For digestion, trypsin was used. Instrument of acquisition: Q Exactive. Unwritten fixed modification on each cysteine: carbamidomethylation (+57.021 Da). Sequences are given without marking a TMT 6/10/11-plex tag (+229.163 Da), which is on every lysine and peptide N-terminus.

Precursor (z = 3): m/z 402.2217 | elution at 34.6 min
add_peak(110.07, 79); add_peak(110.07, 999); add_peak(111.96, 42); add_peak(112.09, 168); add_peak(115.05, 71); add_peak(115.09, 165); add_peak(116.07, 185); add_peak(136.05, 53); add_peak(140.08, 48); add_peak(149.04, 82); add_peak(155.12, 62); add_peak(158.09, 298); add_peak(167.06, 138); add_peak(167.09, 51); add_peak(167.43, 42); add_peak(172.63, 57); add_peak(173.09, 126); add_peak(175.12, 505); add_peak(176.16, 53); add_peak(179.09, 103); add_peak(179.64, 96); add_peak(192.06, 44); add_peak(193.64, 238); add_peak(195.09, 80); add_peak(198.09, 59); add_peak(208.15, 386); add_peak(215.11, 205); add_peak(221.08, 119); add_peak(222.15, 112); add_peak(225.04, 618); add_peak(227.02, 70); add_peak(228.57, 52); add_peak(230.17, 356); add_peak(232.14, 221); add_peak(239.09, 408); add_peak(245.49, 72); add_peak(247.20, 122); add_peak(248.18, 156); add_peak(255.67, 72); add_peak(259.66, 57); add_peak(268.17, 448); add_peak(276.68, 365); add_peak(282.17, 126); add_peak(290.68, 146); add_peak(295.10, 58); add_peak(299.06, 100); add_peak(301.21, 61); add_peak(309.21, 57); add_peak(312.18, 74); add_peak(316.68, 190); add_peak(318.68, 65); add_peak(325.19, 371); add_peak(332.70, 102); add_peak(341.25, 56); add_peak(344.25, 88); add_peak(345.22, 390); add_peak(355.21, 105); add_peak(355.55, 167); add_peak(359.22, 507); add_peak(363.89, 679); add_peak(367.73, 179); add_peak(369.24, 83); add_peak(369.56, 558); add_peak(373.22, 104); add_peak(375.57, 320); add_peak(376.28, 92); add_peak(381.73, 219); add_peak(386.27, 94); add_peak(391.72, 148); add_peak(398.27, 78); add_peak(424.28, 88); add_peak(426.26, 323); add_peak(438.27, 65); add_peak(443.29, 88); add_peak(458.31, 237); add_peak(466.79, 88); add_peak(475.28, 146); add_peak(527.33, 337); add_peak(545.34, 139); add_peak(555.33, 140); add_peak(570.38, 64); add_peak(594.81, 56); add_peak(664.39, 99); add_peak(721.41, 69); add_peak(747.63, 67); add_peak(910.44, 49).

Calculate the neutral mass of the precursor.
Multiplying (m/z − 1.00728) by 3 gives a neutral mass of 1203.643 Da.

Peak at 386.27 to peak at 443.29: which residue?
The observed gap, 57.02, agrees with the residue mass of glycine (G), 57.02.

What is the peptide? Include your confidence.
RGHS[Phospho]LLGR
Certainty: confident, 99%

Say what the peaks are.
ion	m/z
y1	175.12
y2	232.14
y3	345.22
y4	458.31
b1	386.27
b1++	193.64
b2	443.29
b2++	222.15
b3++	290.68
y1-NH3	158.09
y2-NH3	215.11
y5-H3PO4	527.33
y6-H3PO4	664.39
y6-H3PO4++	332.70
y7-H3PO4	721.41
b2-NH3	426.26
b3-NH3++	282.17
b4-H3PO4++	325.19
b5-H3PO4++	381.73
b6-H3PO4++	438.27
b7-H3PO4++	466.79
p-H3PO4+++	369.56
imm(H)	110.07
imm(R-NH3)	112.09
whole tag	230.17

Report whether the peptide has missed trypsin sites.
Missed sites: 1, after R1.

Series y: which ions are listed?
y1, y2, y3 and y4.

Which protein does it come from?
Isoform 2 of F-box only protein 44 (FBXO44, Q9H4M3-2), residues 188 to 195.

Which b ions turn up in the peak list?
b1, b2 and b3.